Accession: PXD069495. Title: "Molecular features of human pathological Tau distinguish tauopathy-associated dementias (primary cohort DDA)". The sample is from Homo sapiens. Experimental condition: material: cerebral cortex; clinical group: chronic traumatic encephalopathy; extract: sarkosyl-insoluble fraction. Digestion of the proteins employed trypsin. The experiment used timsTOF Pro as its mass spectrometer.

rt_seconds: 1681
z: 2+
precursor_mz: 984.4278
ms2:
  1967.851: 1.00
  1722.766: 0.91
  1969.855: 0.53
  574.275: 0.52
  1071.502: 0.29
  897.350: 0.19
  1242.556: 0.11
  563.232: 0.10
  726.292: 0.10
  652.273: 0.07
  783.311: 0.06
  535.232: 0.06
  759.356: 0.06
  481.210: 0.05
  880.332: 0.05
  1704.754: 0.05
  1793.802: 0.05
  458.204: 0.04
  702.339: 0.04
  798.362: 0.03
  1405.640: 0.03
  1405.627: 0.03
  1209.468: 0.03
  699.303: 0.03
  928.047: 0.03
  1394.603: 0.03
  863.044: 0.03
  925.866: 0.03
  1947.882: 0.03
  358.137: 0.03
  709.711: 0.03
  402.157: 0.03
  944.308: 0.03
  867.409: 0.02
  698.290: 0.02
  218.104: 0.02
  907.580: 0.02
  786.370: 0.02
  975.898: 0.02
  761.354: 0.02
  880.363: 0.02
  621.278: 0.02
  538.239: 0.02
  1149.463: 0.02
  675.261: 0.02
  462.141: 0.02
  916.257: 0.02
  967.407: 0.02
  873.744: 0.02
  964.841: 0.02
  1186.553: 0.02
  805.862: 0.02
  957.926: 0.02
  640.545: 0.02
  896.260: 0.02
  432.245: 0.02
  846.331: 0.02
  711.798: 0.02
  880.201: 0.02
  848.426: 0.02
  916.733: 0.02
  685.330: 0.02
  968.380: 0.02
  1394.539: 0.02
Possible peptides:
  C(pam)APGYYGNPSQGQPC(pam)QR, 99%
Molecular formula: C82H122N26O27S2
Calculated monoisotopic mass: 1966.8414 Da
Error: -0.2 ppm
Explained intensity: 70%
Protein: Basement membrane-specific heparan sulfate proteoglycan core protein (HSPG2, P98160)
Position in protein: 1249-1265
Protein's organism: Homo sapiens
Stretches of unproven order: P3-Y5, P9-Q11, P14-R17
What each peak is: PGYY internal 481.210, a5 535.232, b5 563.232, y4 574.275, PGYYGN internal 652.273, y5 702.339, b6 726.292, y6 759.356, b7 783.311, b8-NH3 880.332, b8 897.350, y9 1071.502, y11 1242.556, y12 1405.627, y15-H2O 1704.754, y15 1722.766, y16 1793.802, precursor 1967.851